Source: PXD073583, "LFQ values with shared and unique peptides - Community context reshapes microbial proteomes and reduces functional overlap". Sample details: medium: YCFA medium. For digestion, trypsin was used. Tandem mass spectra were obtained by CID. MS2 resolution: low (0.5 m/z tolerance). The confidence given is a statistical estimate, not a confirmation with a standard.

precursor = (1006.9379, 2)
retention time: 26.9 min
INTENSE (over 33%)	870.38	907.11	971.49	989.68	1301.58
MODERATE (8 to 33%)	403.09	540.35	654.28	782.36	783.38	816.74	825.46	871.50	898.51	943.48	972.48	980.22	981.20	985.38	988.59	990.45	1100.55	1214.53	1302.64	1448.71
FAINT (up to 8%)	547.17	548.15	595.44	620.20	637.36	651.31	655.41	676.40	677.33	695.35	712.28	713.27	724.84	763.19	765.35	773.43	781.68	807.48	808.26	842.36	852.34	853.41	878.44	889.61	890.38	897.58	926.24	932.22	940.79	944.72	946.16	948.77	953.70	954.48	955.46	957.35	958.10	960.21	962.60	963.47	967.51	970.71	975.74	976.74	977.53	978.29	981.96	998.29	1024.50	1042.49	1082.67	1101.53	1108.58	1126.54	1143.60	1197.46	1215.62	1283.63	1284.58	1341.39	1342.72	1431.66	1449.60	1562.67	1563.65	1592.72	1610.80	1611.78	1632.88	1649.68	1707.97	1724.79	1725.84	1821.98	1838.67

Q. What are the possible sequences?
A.
  VTYSNFSNETSENHNNR - high, 99%

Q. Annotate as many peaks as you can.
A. 403.09 [y3], 540.35 [y4], 637.36 [y5-NH3], 651.31 [y11++], 654.28 [y5], 655.41 [y5 isotope], 695.35 [b6-NH3], 712.28 [b6], 724.84 [y12++], 765.35 [y6-H2O], 782.36 [b7-NH3], 783.38 [y6], 825.46 [y14++], 852.34 [y7-H2O], 853.41 [y7-NH3], 870.38 [y7], 871.50 [y7 isotope], 907.11 [y15++], 971.49 [y8], 972.48 [y8 isotope], 1024.50 [b9-H2O], 1042.49 [b9], 1100.55 [y9], 1101.53 [y9 isotope], 1126.54 [b10-NH3], 1143.60 [b10], 1197.46 [y10-NH3], 1214.53 [y10], 1215.62 [y10 isotope], 1283.63 [y11-H2O], 1284.58 [y11-NH3], 1301.58 [y11], 1302.64 [y11 isotope], 1431.66 [y12-NH3], 1448.71 [y12], 1449.60 [y12 isotope], 1562.67 [y13], 1563.65 [y13 isotope], 1592.72 [b14-H2O], 1610.80 [b14], 1611.78 [b14 isotope], 1649.68 [y14], 1724.79 [b15], 1725.84 [b15 isotope]

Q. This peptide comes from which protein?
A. Long-chain acyl-CoA synthetase (SAMN02745229_02182, A0A1M5ZE16, Butyrivibrio fibrisolvens), residues 183 to 199.